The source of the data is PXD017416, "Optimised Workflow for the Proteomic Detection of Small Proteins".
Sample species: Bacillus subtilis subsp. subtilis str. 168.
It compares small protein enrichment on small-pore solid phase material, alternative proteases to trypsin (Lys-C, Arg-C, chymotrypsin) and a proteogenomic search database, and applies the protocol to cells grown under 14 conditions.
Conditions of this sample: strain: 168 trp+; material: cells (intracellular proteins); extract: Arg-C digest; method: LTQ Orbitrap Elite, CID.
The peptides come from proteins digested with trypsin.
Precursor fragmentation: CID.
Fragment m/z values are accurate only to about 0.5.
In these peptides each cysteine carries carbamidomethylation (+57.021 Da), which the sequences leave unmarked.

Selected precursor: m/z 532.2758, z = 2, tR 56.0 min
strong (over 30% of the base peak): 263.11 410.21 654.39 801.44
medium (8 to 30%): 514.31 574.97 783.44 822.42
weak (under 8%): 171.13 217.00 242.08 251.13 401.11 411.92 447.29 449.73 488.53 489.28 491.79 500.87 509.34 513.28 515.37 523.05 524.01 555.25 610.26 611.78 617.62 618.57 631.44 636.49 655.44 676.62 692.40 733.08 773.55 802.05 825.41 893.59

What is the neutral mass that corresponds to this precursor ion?
That works out to 1062.537 Da: (m/z − 1.00728) × 2.

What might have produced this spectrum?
{"VAAPDTVFPF": "99%"}

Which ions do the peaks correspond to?
y2 at 263.11 | y3 at 410.21 | y4 at 509.34 | y5 at 610.26 | y7 at 822.42 | y8 at 893.59 | b2 at 171.13 | b3 at 242.08 | b6 at 555.25 | b7 at 654.39 | b8 at 801.44 | b7-H2O at 636.49 | b8-H2O at 783.44 | b7 iso1 at 655.44

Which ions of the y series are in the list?
y2, y3, y4, y5, y7 and y8.

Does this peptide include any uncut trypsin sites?
No, none.